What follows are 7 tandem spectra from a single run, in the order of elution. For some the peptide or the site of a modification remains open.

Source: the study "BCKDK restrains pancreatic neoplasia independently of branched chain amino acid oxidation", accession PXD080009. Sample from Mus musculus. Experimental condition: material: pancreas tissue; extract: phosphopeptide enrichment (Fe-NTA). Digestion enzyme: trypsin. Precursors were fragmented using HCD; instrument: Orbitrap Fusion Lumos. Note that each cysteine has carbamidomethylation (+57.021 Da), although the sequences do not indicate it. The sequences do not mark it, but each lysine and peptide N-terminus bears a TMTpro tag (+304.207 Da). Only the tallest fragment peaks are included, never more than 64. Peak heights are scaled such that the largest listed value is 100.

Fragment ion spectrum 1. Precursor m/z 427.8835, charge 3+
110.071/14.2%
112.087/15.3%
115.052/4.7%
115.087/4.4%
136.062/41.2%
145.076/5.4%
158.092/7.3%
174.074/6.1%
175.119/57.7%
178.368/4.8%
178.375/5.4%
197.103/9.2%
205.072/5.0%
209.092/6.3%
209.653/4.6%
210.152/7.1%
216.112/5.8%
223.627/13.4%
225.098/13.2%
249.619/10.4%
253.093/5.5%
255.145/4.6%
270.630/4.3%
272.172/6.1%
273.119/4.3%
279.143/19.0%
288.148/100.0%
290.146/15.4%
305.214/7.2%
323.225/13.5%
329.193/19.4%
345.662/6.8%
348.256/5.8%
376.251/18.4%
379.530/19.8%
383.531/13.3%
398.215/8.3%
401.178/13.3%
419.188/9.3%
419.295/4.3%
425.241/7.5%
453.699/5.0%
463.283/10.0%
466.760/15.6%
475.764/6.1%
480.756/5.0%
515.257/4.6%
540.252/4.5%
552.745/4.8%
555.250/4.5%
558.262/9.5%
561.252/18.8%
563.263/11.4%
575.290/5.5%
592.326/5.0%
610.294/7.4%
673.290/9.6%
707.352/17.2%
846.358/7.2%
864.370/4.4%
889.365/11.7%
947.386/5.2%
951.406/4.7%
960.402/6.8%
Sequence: ASEDERDR
Reliability: 99%
Residues the ladder does not order: none
Labelled peaks:
110.071/14.2% [unknown]
112.087/15.3% [imm R-17]
115.052/4.7% [unknown]
115.087/4.4% [unknown]
136.062/41.2% [unknown]
145.076/5.4% [unknown]
158.092/7.3% [y1-17]
174.074/6.1% [unknown]
175.119/57.7% [y1]
178.368/4.8% [unknown]
178.375/5.4% [unknown]
197.103/9.2% [unknown]
205.072/5.0% [unknown]
209.092/6.3% [unknown]
209.653/4.6% [unknown]
210.152/7.1% [unknown]
216.112/5.8% [unknown]
223.627/13.4% [y3^2]
225.098/13.2% [unknown]
249.619/10.4% [unknown]
253.093/5.5% [unknown]
255.145/4.6% [unknown]
270.630/4.3% [unknown]
272.172/6.1% [unknown]
273.119/4.3% [y2-17]
279.143/19.0% [y4-18^2]
288.148/100.0% [y4^2]
290.146/15.4% [y2]
305.214/7.2% [cleaved tag]
323.225/13.5% [unknown]
329.193/19.4% [unknown]
345.662/6.8% [y5^2]
348.256/5.8% [a1]
376.251/18.4% [b1]
379.530/19.8% [unknown]
383.531/13.3% [unknown]
398.215/8.3% [unknown]
401.178/13.3% [y6-18^2]
419.188/9.3% [unknown]
419.295/4.3% [unknown]
425.241/7.5% [unknown]
453.699/5.0% [y7^2]
463.283/10.0% [b2]
466.760/15.6% [unknown]
475.764/6.1% [unknown]
480.756/5.0% [unknown]
515.257/4.6% [unknown]
540.252/4.5% [unknown]
552.745/4.8% [unknown]
555.250/4.5% [unknown]
558.262/9.5% [y4-17]
561.252/18.8% [unknown]
563.263/11.4% [unknown]
575.290/5.5% [y4]
592.326/5.0% [b3]
610.294/7.4% [unknown]
673.290/9.6% [y5-17]
707.352/17.2% [b4]
846.358/7.2% [unknown]
864.370/4.4% [unknown]
889.365/11.7% [y7-17]
947.386/5.2% [unknown]
951.406/4.7% [unknown]
960.402/6.8% [unknown]

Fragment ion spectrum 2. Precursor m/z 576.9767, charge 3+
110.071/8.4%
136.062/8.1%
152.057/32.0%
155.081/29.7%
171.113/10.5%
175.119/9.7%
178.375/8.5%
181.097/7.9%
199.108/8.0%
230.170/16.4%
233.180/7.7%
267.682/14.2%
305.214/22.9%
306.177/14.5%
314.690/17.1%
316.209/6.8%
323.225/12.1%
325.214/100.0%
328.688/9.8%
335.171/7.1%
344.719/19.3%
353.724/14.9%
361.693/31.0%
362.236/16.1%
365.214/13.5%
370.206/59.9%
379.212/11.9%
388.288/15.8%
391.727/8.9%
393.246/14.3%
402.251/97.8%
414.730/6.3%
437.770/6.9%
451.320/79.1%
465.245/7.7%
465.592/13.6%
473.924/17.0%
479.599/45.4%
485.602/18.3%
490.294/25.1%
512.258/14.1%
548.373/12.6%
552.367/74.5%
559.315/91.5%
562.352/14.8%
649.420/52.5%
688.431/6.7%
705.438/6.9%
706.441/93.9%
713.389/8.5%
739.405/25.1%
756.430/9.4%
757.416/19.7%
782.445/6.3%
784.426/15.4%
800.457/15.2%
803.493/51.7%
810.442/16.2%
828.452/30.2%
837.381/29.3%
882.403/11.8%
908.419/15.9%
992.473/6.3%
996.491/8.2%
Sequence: GQS(+79.97)PTAPGPTK
Reliability: 99%
Residues the ladder does not order: S3-T5
Labelled peaks:
110.071/8.4% [unknown]
136.062/8.1% [unknown]
152.057/32.0% [unknown]
155.081/29.7% [int. PG]
171.113/10.5% [int. PT-28]
175.119/9.7% [unknown]
178.375/8.5% [unknown]
181.097/7.9% [int. PT-18]
199.108/8.0% [int. PT]
230.170/16.4% [unknown]
233.180/7.7% [unknown]
267.682/14.2% [y2-18^2]
305.214/22.9% [cleaved tag]
306.177/14.5% [unknown]
314.690/17.1% [unknown]
316.209/6.8% [y3-18^2]
323.225/12.1% [unknown]
325.214/100.0% [y3^2]
328.688/9.8% [unknown]
335.171/7.1% [unknown]
344.719/19.3% [y4-18^2]
353.724/14.9% [y4^2]
361.693/31.0% [unknown]
362.236/16.1% [b1]
365.214/13.5% [unknown]
370.206/59.9% [unknown]
379.212/11.9% [unknown]
388.288/15.8% [unknown]
391.727/8.9% [unknown]
393.246/14.3% [y5-18^2]
402.251/97.8% [y5^2]
414.730/6.3% [unknown]
437.770/6.9% [y6^2]
451.320/79.1% [y1]
465.245/7.7% [unknown]
465.592/13.6% [unknown]
473.924/17.0% [unknown]
479.599/45.4% [unknown]
485.602/18.3% [unknown]
490.294/25.1% [b2]
512.258/14.1% [unknown]
548.373/12.6% [unknown]
552.367/74.5% [y2]
559.315/91.5% [b3-98]
562.352/14.8% [unknown]
649.420/52.5% [y3]
688.431/6.7% [y4-18]
705.438/6.9% [unknown]
706.441/93.9% [y4]
713.389/8.5% [unknown]
739.405/25.1% [unknown]
756.430/9.4% [unknown]
757.416/19.7% [b5-98]
782.445/6.3% [unknown]
784.426/15.4% [unknown]
800.457/15.2% [unknown]
803.493/51.7% [y5]
810.442/16.2% [unknown]
828.452/30.2% [b6-98]
837.381/29.3% [b5-18]
882.403/11.8% [unknown]
908.419/15.9% [b6-18]
992.473/6.3% [unknown]
996.491/8.2% [unknown]

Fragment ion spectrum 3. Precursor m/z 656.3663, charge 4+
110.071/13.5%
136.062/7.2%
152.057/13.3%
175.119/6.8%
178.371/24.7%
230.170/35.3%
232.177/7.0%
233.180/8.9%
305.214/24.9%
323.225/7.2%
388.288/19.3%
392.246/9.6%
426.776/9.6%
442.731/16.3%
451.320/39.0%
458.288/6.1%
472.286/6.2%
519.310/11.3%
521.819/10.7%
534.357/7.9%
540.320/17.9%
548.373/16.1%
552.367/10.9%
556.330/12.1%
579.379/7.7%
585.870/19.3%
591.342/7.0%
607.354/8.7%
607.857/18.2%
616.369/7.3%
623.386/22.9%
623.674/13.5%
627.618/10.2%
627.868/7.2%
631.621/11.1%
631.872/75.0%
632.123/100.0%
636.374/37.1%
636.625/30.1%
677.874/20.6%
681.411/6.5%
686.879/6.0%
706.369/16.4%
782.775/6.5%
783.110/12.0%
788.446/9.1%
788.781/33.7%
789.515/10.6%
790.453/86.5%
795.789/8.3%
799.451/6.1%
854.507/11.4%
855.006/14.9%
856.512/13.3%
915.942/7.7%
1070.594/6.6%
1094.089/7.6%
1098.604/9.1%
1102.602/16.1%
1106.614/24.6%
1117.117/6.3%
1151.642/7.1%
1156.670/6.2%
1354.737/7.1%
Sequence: SRPLNAVS(+79.97)QDGKETK
Reliability: 99%
Residues the ladder does not order: R2-A6, S8-D10, G11-K12
Labelled peaks:
110.071/13.5% [unknown]
136.062/7.2% [unknown]
152.057/13.3% [unknown]
175.119/6.8% [unknown]
178.371/24.7% [unknown]
230.170/35.3% [unknown]
232.177/7.0% [unknown]
233.180/8.9% [unknown]
305.214/24.9% [cleaved tag]
323.225/7.2% [unknown]
388.288/19.3% [unknown]
392.246/9.6% [b1]
426.776/9.6% [unknown]
442.731/16.3% [unknown]
451.320/39.0% [y1]
458.288/6.1% [unknown]
472.286/6.2% [b6^2]
519.310/11.3% [unknown]
521.819/10.7% [b7^2]
534.357/7.9% [y2-18]
540.320/17.9% [unknown]
548.373/16.1% [unknown]
552.367/10.9% [y2]
556.330/12.1% [b8-98^2]
579.379/7.7% [unknown]
585.870/19.3% [y5^2]
591.342/7.0% [unknown]
607.354/8.7% [unknown]
607.857/18.2% [unknown]
616.369/7.3% [unknown]
623.386/22.9% [unknown]
623.674/13.5% [unknown]
627.618/10.2% [unknown]
627.868/7.2% [unknown]
631.621/11.1% [unknown]
631.872/75.0% [prec-98^4]
632.123/100.0% [prec-98^4 13C]
636.374/37.1% [unknown]
636.625/30.1% [unknown]
677.874/20.6% [b10-98^2]
681.411/6.5% [y3]
686.879/6.0% [unknown]
706.369/16.4% [unknown]
782.775/6.5% [unknown]
783.110/12.0% [unknown]
788.446/9.1% [unknown]
788.781/33.7% [unknown]
789.515/10.6% [unknown]
790.453/86.5% [unknown]
795.789/8.3% [unknown]
799.451/6.1% [unknown]
854.507/11.4% [unknown]
855.006/14.9% [unknown]
856.512/13.3% [unknown]
915.942/7.7% [unknown]
1070.594/6.6% [unknown]
1094.089/7.6% [unknown]
1098.604/9.1% [unknown]
1102.602/16.1% [unknown]
1106.614/24.6% [unknown]
1117.117/6.3% [unknown]
1151.642/7.1% [unknown]
1156.670/6.2% [unknown]
1354.737/7.1% [b10-98]

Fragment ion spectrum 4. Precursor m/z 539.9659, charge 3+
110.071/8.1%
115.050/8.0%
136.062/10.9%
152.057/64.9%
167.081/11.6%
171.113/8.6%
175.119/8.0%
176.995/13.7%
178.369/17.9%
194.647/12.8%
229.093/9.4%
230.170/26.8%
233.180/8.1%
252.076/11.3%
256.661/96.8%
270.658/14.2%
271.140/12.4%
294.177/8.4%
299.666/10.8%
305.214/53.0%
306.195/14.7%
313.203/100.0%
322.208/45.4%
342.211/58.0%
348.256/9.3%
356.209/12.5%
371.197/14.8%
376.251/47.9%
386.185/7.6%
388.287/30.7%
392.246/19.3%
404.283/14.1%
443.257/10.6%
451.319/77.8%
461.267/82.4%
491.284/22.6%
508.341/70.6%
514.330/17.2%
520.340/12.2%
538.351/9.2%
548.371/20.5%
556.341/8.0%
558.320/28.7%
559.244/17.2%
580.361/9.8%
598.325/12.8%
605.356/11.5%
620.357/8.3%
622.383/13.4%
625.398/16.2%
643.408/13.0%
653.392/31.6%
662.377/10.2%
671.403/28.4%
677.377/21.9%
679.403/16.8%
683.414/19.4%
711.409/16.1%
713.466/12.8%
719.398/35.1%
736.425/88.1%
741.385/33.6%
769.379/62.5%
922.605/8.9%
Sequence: SS(+79.97)PLLGGNGK
Reliability: 99%
Residues the ladder does not order: P3-L4
Labelled peaks:
110.071/8.1% [unknown]
115.050/8.0% [unknown]
136.062/10.9% [unknown]
152.057/64.9% [unknown]
167.081/11.6% [unknown]
171.113/8.6% [unknown]
175.119/8.0% [unknown]
176.995/13.7% [unknown]
178.369/17.9% [unknown]
194.647/12.8% [unknown]
229.093/9.4% [int. GGN]
230.170/26.8% [unknown]
233.180/8.1% [unknown]
252.076/11.3% [unknown]
256.661/96.8% [unknown]
270.658/14.2% [unknown]
271.140/12.4% [unknown]
294.177/8.4% [unknown]
299.666/10.8% [unknown]
305.214/53.0% [cleaved tag]
306.195/14.7% [unknown]
313.203/100.0% [unknown]
322.208/45.4% [unknown]
342.211/58.0% [unknown]
348.256/9.3% [unknown]
356.209/12.5% [unknown]
371.197/14.8% [unknown]
376.251/47.9% [unknown]
386.185/7.6% [unknown]
388.287/30.7% [unknown]
392.246/19.3% [b1]
404.283/14.1% [unknown]
443.257/10.6% [unknown]
451.319/77.8% [y1]
461.267/82.4% [b2-98]
491.284/22.6% [unknown]
508.341/70.6% [y2]
514.330/17.2% [unknown]
520.340/12.2% [unknown]
538.351/9.2% [unknown]
548.371/20.5% [unknown]
556.341/8.0% [unknown]
558.320/28.7% [b3-98]
559.244/17.2% [b2]
580.361/9.8% [unknown]
598.325/12.8% [unknown]
605.356/11.5% [y3-17]
620.357/8.3% [unknown]
622.383/13.4% [y3]
625.398/16.2% [unknown]
643.408/13.0% [unknown]
653.392/31.6% [unknown]
662.377/10.2% [y4-17]
671.403/28.4% [b4-98]
677.377/21.9% [unknown]
679.403/16.8% [y4]
683.414/19.4% [unknown]
711.409/16.1% [unknown]
713.466/12.8% [unknown]
719.398/35.1% [y5-17]
736.425/88.1% [y5]
741.385/33.6% [a4]
769.379/62.5% [b4]
922.605/8.9% [unknown]

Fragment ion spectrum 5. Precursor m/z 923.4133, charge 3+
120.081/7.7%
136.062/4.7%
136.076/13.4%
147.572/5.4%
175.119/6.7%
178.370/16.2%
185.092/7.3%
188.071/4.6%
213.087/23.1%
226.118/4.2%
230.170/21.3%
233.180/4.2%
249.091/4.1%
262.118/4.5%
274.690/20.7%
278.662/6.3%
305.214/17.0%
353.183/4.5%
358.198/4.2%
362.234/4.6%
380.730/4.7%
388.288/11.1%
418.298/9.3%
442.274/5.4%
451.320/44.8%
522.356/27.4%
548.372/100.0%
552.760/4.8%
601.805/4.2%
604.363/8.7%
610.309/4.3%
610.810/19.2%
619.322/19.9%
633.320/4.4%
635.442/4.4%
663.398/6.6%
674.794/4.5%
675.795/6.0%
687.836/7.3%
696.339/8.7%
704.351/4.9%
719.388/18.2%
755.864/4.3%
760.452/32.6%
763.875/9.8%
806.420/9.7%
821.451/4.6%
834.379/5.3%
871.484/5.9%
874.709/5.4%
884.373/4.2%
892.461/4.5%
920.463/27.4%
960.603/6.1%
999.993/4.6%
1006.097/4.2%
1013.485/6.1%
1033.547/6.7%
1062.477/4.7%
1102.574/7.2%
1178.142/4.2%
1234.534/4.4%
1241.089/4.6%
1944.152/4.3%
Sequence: GLEDSNIS(+79.97)YGS(+79.97)YEEPDPK
Reliability: 60%
Runners-up: GLEDSNIS(+79.97)YGSY(+79.97)EEPDPK - 25%
Labelled peaks under the best match:
120.081/7.7% [unknown]
136.062/4.7% [unknown]
136.076/13.4% [imm Y]
147.572/5.4% [unknown]
175.119/6.7% [unknown]
178.370/16.2% [unknown]
185.092/7.3% [int. PD-28]
188.071/4.6% [unknown]
213.087/23.1% [int. PD]
226.118/4.2% [unknown]
230.170/21.3% [unknown]
233.180/4.2% [unknown]
249.091/4.1% [unknown]
262.118/4.5% [unknown]
274.690/20.7% [y2^2]
278.662/6.3% [unknown]
305.214/17.0% [cleaved tag]
353.183/4.5% [unknown]
358.198/4.2% [unknown]
362.234/4.6% [b1]
380.730/4.7% [y4^2]
388.288/11.1% [unknown]
418.298/9.3% [unknown]
442.274/5.4% [unknown]
451.320/44.8% [y1]
522.356/27.4% [unknown]
548.372/100.0% [y2]
552.760/4.8% [unknown]
601.805/4.2% [unknown]
604.363/8.7% [b3]
610.309/4.3% [unknown]
610.810/19.2% [unknown]
619.322/19.9% [unknown]
633.320/4.4% [unknown]
635.442/4.4% [unknown]
663.398/6.6% [y3]
674.794/4.5% [unknown]
675.795/6.0% [unknown]
687.836/7.3% [unknown]
696.339/8.7% [unknown]
704.351/4.9% [unknown]
719.388/18.2% [b4]
755.864/4.3% [unknown]
760.452/32.6% [y4]
763.875/9.8% [unknown]
806.420/9.7% [b5]
821.451/4.6% [unknown]
834.379/5.3% [unknown]
871.484/5.9% [y5-18]
874.709/5.4% [unknown]
884.373/4.2% [unknown]
892.461/4.5% [unknown]
920.463/27.4% [b6]
960.603/6.1% [unknown]
999.993/4.6% [unknown]
1006.097/4.2% [unknown]
1013.485/6.1% [unknown]
1033.547/6.7% [b7]
1062.477/4.7% [unknown]
1102.574/7.2% [b8-98]
1178.142/4.2% [unknown]
1234.534/4.4% [unknown]
1241.089/4.6% [unknown]
1944.152/4.3% [unknown]

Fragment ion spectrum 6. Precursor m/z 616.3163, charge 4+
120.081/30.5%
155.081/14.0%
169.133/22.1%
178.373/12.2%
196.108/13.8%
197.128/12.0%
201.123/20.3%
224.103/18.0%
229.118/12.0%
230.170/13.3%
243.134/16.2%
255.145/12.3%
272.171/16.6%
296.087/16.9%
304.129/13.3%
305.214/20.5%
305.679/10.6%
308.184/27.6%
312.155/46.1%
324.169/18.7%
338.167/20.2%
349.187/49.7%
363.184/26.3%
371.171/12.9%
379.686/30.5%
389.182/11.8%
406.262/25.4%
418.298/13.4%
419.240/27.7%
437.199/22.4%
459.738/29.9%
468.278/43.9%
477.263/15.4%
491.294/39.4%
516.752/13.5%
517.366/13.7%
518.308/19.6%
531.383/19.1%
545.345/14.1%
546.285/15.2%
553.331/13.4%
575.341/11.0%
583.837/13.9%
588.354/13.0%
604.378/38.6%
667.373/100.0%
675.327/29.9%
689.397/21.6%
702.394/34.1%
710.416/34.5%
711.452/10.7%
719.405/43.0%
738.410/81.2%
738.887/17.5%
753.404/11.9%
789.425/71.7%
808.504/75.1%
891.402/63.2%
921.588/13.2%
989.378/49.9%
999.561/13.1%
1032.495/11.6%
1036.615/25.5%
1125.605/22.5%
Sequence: TFGGAPGFSLGS(+79.97)PLSSPVFPR
Reliability: 80%
Runners-up: TFGGAPGFS(+79.97)LGSPLSSPVFPR - 15%
Labelled peaks under the best match:
120.081/30.5% [imm F]
155.081/14.0% [unknown]
169.133/22.1% [unknown]
178.373/12.2% [unknown]
196.108/13.8% [unknown]
197.128/12.0% [unknown]
201.123/20.3% [unknown]
224.103/18.0% [unknown]
229.118/12.0% [unknown]
230.170/13.3% [unknown]
243.134/16.2% [unknown]
255.145/12.3% [y2-17]
272.171/16.6% [y2]
296.087/16.9% [unknown]
304.129/13.3% [unknown]
305.214/20.5% [cleaved tag]
305.679/10.6% [unknown]
308.184/27.6% [y5^2]
312.155/46.1% [unknown]
324.169/18.7% [unknown]
338.167/20.2% [unknown]
349.187/49.7% [unknown]
363.184/26.3% [unknown]
371.171/12.9% [unknown]
379.686/30.5% [unknown]
389.182/11.8% [int. PGFS]
406.262/25.4% [b1]
418.298/13.4% [unknown]
419.240/27.7% [y3]
437.199/22.4% [unknown]
459.738/29.9% [unknown]
468.278/43.9% [unknown]
477.263/15.4% [unknown]
491.294/39.4% [unknown]
516.752/13.5% [unknown]
517.366/13.7% [unknown]
518.308/19.6% [y4]
531.383/19.1% [unknown]
545.345/14.1% [unknown]
546.285/15.2% [unknown]
553.331/13.4% [b2]
575.341/11.0% [unknown]
583.837/13.9% [unknown]
588.354/13.0% [unknown]
604.378/38.6% [unknown]
667.373/100.0% [b4]
675.327/29.9% [unknown]
689.397/21.6% [unknown]
702.394/34.1% [y6]
710.416/34.5% [a5]
711.452/10.7% [unknown]
719.405/43.0% [unknown]
738.410/81.2% [b5]
738.887/17.5% [unknown]
753.404/11.9% [unknown]
789.425/71.7% [y7]
808.504/75.1% [unknown]
891.402/63.2% [unknown]
921.588/13.2% [unknown]
989.378/49.9% [unknown]
999.561/13.1% [y9]
1032.495/11.6% [unknown]
1036.615/25.5% [unknown]
1125.605/22.5% [y11-98]

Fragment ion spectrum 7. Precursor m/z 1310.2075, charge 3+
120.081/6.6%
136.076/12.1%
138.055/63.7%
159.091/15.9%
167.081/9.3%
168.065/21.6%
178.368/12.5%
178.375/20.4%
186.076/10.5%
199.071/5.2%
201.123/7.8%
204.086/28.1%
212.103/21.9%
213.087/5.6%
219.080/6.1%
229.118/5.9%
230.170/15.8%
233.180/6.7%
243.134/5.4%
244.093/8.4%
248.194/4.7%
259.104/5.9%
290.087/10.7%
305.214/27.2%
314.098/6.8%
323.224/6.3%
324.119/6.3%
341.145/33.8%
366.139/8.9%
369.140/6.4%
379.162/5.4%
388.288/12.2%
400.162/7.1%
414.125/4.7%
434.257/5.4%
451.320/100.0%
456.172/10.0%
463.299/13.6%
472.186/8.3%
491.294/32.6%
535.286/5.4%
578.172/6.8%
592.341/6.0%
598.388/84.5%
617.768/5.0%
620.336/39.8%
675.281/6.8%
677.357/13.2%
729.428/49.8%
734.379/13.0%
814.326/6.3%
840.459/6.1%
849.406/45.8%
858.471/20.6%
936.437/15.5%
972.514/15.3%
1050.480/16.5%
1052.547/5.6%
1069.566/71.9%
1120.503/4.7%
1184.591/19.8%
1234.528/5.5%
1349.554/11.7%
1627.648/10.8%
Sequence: WEGGDSNS(+79.97)DDYDLESDMSNGWDPNEMFK
Reliability: 99%
Residues the ladder does not order: S8-W21
Labelled peaks:
120.081/6.6% [imm F]
136.076/12.1% [imm Y]
138.055/63.7% [unknown]
159.091/15.9% [imm W]
167.081/9.3% [unknown]
168.065/21.6% [unknown]
178.368/12.5% [unknown]
178.375/20.4% [unknown]
186.076/10.5% [unknown]
199.071/5.2% [unknown]
201.123/7.8% [int. DL-28]
204.086/28.1% [unknown]
212.103/21.9% [int. PN]
213.087/5.6% [int. DP]
219.080/6.1% [int. MS]
229.118/5.9% [int. DL]
230.170/15.8% [unknown]
233.180/6.7% [unknown]
243.134/5.4% [int. LE]
244.093/8.4% [int. NE]
248.194/4.7% [unknown]
259.104/5.9% [int. SNG]
290.087/10.7% [unknown]
305.214/27.2% [cleaved tag]
314.098/6.8% [unknown]
323.224/6.3% [unknown]
324.119/6.3% [unknown]
341.145/33.8% [int. PNE]
366.139/8.9% [unknown]
369.140/6.4% [unknown]
379.162/5.4% [unknown]
388.288/12.2% [unknown]
400.162/7.1% [unknown]
414.125/4.7% [unknown]
434.257/5.4% [unknown]
451.320/100.0% [y1]
456.172/10.0% [int. DPNE]
463.299/13.6% [a1]
472.186/8.3% [int. PNEM]
491.294/32.6% [b1]
535.286/5.4% [y6^2]
578.172/6.8% [unknown]
592.341/6.0% [a2]
598.388/84.5% [y2]
617.768/5.0% [unknown]
620.336/39.8% [b2]
675.281/6.8% [unknown]
677.357/13.2% [b3]
729.428/49.8% [y3]
734.379/13.0% [b4]
814.326/6.3% [unknown]
840.459/6.1% [y4-18]
849.406/45.8% [b5]
858.471/20.6% [y4]
936.437/15.5% [b6]
972.514/15.3% [y5]
1050.480/16.5% [b7]
1052.547/5.6% [y6-17]
1069.566/71.9% [y6]
1120.503/4.7% [unknown]
1184.591/19.8% [y7]
1234.528/5.5% [b9-98]
1349.554/11.7% [b10-98]
1627.648/10.8% [b12-98]